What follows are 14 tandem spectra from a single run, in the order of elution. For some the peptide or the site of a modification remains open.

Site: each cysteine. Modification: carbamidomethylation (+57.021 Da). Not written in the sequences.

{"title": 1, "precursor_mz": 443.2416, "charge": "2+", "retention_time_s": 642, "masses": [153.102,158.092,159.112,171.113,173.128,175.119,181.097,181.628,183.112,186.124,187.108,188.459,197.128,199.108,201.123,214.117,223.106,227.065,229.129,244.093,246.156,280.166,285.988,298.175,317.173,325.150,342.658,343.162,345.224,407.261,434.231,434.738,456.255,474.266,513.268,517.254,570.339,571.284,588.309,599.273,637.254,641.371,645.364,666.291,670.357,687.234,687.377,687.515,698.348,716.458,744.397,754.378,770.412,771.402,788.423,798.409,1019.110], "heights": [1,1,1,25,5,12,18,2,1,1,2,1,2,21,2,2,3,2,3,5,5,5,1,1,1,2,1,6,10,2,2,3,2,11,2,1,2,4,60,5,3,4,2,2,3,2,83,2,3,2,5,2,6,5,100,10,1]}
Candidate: PTVNEVAR - high
Fragment matches: 158.09 y1-NH3 | 171.11 a2 | 173.13 int. TV-CO | 175.12 y1 | 181.10 b2-H2O | 183.11 int. TV-H2O | 186.12 int. VN-CO | 199.11 b2 | 201.12 int. TV | 214.12 int. VN | 229.13 y2-NH3 | 244.09 int. NE | 246.16 y2 | 280.17 b3-H2O | 298.18 b3 | 325.15 int. VNE-H2O | 343.16 int. VNE | 345.22 y3 | 456.26 y4-H2O | 474.27 y4 | 571.28 y5-NH3 | 588.31 y5 | 670.36 y6-NH3 | 687.38 y6 | 770.41 y7-H2O | 771.40 y7-NH3 | 788.42 y7

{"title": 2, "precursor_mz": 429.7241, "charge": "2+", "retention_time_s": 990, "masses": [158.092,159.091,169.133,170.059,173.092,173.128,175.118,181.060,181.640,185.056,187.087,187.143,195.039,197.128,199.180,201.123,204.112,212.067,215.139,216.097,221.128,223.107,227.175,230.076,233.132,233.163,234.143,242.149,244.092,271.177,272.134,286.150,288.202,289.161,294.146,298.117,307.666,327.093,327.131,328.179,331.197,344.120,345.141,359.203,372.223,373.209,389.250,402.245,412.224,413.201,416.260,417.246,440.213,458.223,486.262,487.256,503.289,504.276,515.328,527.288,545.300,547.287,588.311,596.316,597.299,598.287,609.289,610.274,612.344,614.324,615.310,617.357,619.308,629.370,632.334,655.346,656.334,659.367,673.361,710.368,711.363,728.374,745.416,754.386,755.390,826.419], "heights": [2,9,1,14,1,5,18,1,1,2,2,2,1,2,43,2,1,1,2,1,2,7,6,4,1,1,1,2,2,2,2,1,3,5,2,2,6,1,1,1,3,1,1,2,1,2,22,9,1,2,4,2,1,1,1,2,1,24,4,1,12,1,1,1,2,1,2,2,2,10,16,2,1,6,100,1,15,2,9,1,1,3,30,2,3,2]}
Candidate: DNNLLNR - medium
Fragment matches: 158.09 y1-NH3 | 175.12 y1 | 212.07 b2-H2O | 230.08 b2 | 272.13 y2-NH3 | 289.16 y2 | 327.09 b3-NH3 | 344.12 b3 | 402.25 y3 | 515.33 y4 | 612.34 y5-NH3 | 629.37 y5

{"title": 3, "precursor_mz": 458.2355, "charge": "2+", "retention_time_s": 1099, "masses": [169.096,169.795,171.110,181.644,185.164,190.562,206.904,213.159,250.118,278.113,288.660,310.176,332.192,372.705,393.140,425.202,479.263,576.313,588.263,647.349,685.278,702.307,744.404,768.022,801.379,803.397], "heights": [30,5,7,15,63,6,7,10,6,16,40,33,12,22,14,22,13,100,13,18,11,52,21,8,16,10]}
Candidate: LVNYDYK isolated at M+1 - high
Fragment matches: 185.16 a2 | 213.16 b2 | 310.18 y2 | 393.14 int. NYD | 425.20 y3 | 588.26 y4 | 685.28 y5-NH3 | 702.31 y5 | 801.38 y6

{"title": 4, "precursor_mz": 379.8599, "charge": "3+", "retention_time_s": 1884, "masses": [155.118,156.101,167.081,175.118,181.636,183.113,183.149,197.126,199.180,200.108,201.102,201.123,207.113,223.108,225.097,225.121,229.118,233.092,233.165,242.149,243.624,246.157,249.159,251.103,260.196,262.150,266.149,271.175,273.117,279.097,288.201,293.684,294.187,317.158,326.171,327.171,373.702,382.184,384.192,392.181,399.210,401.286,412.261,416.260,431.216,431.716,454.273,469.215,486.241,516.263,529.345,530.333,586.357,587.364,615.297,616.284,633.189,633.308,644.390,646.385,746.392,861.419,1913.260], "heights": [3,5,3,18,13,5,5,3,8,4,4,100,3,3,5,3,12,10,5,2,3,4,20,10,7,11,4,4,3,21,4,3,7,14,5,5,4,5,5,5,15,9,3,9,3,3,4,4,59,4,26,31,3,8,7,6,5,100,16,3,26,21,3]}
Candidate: LYDIFSHSR - high
Fragment matches: 175.12 y1 | 200.11 y3^2+ | 201.12 int. DI-CO | 225.10 int. SH | 229.12 int. DI | 243.62 y4^2+ | 249.16 a2 | 251.10 int. YD-CO | 262.15 y2 | 279.10 int. YD | 317.16 y5^2+ | 373.70 y6^2+ | 382.18 y3-NH3 | 392.18 b3 | 399.21 y3 | 431.22 y7^2+ | 431.72 y7^2+ M+1 | 469.22 y4-NH3 | 486.24 y4 | 615.30 y5-H2O | 616.28 y5-NH3 | 633.31 y5 | 746.39 y6 | 861.42 y7

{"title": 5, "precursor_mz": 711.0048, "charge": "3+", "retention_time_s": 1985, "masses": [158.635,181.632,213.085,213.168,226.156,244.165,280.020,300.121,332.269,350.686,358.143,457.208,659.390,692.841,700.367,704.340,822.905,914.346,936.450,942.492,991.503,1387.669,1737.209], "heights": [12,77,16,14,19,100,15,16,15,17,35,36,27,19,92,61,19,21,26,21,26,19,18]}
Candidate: QEDLDENSKQELPMEVPK isolated at M+2 - low
Fragment matches: 226.16 y2-H2O | 244.17 y2 | 350.69 y6^2+ | 358.14 int. PME | 457.21 int. PMEV | 700.37 y6 | 704.34 p-H2O^3+ | 936.45 y16^2+ | 942.49 y8

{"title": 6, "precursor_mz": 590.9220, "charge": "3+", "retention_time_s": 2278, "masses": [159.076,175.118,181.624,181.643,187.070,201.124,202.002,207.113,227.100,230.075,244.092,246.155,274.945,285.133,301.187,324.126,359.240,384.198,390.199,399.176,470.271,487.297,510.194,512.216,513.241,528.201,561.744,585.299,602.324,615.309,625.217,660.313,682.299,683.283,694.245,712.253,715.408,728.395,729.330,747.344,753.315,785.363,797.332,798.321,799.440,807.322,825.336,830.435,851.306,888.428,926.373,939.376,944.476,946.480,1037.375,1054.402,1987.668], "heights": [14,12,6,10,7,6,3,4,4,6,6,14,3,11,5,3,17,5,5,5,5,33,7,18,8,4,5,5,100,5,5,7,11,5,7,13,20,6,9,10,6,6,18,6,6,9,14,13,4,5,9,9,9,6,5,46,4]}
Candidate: FHVEFSPEDYENEK isolated at M+1 - fairly high
Fragment matches: 285.13 b2 | 384.20 b3 | 390.20 y3 | 399.18 y6^2+ | 512.22 y8^2+ | 513.24 b4 | 660.31 b5 | 682.30 y5 | 729.33 b6-H2O | 747.34 b6 | 797.33 y6 | 926.37 y7

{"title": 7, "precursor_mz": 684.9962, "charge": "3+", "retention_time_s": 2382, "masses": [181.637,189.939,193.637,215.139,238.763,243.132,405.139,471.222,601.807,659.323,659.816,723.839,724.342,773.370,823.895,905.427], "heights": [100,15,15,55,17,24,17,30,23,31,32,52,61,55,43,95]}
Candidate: EIYTVEDRPPEYWAQR isolated at M+1 - fairly high
Fragment matches: 215.14 a2 | 243.13 b2 | 601.81 y9^2+ | 659.32 y10^2+ | 723.84 y11^2+ | 724.34 y11^2+ M+1 | 773.37 y12^2+ | 823.90 y13^2+ | 905.43 y14^2+

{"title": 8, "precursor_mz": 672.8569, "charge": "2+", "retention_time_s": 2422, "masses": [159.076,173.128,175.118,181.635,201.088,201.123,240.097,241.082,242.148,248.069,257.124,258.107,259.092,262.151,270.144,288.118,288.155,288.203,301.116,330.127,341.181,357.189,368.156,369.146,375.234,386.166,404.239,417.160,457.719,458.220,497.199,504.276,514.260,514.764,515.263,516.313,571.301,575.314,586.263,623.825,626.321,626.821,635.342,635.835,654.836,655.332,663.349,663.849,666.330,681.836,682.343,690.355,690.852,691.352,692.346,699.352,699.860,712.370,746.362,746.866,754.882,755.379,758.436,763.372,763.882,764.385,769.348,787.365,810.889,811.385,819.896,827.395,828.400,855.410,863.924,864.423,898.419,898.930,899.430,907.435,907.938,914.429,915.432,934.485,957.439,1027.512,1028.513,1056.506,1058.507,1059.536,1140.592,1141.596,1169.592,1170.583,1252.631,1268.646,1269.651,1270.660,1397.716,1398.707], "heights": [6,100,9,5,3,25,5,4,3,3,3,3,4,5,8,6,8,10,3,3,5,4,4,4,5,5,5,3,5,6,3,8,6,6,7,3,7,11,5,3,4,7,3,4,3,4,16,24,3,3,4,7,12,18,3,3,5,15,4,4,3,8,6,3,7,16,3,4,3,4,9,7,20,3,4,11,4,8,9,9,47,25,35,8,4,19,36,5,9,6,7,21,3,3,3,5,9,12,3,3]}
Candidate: QRWDIEEVIR isolated at M+1 - medium
Fragment matches: 175.12 y1 | 288.20 y2 | 341.18 b5-H2O^2+ | 516.31 y4 | 586.26 b4 | 663.35 p-H2O^2+ | 663.85 p-NH3^2+ | 699.35 b5 | 758.44 y6 | 828.40 b6 | 957.44 b7 | 1028.51 a8 | 1056.51 b8 | 1059.54 y8 | 1141.60 a9 | 1169.59 b9

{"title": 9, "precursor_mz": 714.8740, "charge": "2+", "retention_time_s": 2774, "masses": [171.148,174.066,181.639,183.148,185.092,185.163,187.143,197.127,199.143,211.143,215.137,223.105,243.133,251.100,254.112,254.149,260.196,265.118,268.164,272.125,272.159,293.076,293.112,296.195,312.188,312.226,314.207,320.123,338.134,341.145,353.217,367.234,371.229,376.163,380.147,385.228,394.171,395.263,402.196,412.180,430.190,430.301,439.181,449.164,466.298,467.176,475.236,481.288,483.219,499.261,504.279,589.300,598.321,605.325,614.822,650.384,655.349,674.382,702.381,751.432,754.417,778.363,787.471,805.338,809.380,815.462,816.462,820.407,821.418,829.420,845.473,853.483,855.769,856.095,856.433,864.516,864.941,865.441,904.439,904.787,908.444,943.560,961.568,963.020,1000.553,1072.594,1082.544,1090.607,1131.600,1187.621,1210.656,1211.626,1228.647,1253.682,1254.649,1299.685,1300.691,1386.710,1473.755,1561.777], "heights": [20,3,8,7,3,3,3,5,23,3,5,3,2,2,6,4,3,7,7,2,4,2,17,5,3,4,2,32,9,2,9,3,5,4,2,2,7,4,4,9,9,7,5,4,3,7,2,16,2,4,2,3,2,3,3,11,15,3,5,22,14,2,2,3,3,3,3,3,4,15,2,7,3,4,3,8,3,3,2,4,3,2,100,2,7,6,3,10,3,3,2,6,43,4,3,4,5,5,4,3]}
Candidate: SSYEPITGYGLLK isolated at M+1 - high
Fragment matches: 254.15 int. ITG-H2O | 260.20 y2 | 272.16 int. ITG | 312.19 int. PIT | 320.12 b3-H2O | 338.13 b3 | 380.15 int. SYE | 430.30 y4 | 439.18 a4 | 449.16 b4-H2O | 467.18 b4 | 481.29 y9^2+ | 589.30 int. PITGYG | 650.38 y6 | 751.43 y7 | 778.36 b7 | 864.52 y8 | 943.56 y9-H2O | 961.57 y9 | 1072.59 y10-H2O | 1090.61 y10 | 1253.68 y11

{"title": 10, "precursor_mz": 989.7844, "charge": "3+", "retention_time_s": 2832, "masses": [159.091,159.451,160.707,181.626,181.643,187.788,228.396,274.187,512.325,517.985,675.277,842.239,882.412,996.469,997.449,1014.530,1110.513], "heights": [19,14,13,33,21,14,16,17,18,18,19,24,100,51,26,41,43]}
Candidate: VKPGADEGFIYYDNTWNNPSATDTYK isolated at M+1 - low
Fragment matches: 159.09 imm W | 882.41 y8 | 996.47 y9 | 1014.53 b10 | 1110.51 y10

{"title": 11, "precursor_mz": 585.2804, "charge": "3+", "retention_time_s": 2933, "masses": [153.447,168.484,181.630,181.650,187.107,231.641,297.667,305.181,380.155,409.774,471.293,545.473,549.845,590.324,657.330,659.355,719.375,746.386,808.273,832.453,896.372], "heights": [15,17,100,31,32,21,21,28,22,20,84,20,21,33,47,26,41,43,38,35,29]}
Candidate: YMHESCLLEWVASK isolated at M+1 - fairly high
Fragment matches: 305.18 y3 | 590.32 y5 | 719.38 y6 | 808.27 b6 | 832.45 y7

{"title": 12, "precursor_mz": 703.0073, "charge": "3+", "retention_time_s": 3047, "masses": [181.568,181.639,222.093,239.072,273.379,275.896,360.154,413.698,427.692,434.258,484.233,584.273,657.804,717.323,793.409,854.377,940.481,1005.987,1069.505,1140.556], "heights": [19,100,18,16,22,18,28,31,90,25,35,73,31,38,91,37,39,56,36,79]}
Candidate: PGSAQFEHIAEFPFDSTVK - fairly high
Fragment matches: 360.15 int. PFD | 427.69 b8^2+ | 434.26 y4 | 484.23 b9^2+ | 584.27 b11^2+ | 657.80 b12^2+ | 717.32 b7 | 793.41 y7 | 854.38 b8 | 940.48 y8 | 1069.51 y9 | 1140.56 y10

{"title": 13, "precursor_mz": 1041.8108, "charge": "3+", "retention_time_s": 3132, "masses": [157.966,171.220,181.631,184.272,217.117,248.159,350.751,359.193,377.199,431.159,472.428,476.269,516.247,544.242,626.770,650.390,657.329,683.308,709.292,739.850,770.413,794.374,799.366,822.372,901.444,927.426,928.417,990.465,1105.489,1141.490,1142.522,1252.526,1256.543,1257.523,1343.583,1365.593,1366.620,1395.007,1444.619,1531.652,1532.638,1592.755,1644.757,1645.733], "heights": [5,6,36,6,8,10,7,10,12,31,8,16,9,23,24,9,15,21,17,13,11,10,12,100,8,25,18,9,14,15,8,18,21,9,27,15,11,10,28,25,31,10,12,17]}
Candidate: VHNNDEIPADM[Oxidation]ILLSTSDVDGACYVETK isolated at M+1 - high
Fragment matches: 248.16 y2 | 359.19 y3-H2O | 377.20 y3 | 431.16 int. PADM[Oxidation] | 476.27 y4 | 544.24 b10-H2O^2+ | 626.77 b11^2+ | 657.33 int. PADM[Oxidation]IL | 683.31 b12^2+ | 709.29 b6 | 739.85 b13^2+ | 794.37 a7 | 799.37 y6 | 822.37 b7 | 927.43 y8 | 990.47 b9 | 1105.49 b10 | 1142.52 y21-NH3^2+ | 1252.53 b11 | 1256.54 y11 | 1343.58 y12 | 1365.59 b12 | 1444.62 y13 | 1531.65 y14 | 1644.76 y15

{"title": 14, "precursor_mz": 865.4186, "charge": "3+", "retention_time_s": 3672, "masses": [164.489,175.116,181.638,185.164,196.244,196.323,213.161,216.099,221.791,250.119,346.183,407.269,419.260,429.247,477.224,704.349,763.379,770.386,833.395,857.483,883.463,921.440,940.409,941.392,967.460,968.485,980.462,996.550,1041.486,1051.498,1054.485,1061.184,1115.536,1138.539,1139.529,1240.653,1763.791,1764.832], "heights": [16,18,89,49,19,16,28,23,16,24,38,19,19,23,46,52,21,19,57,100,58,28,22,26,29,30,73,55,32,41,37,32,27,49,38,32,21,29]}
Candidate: YIHLNELLTNDESAFENLMGNR isolated at M+1 - high
Fragment matches: 175.12 y1 | 346.18 y3 | 477.22 y4 | 704.35 y6 | 770.39 b6 | 833.40 y7 | 883.46 b7 | 980.46 y8 | 996.55 b8 | 1051.50 y9 | 1115.54 b19-H2O^2+ | 1138.54 y10

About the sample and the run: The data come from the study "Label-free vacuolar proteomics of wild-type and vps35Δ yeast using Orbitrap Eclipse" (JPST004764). Material from Saccharomyces cerevisiae was analysed. Sample details: strain: BY4741; material: isolated vacuoles; genotype: vps35 deletion; time: stationary phase. The proteins were cleaved with trypsin. Instrument: Orbitrap Eclipse, HCD.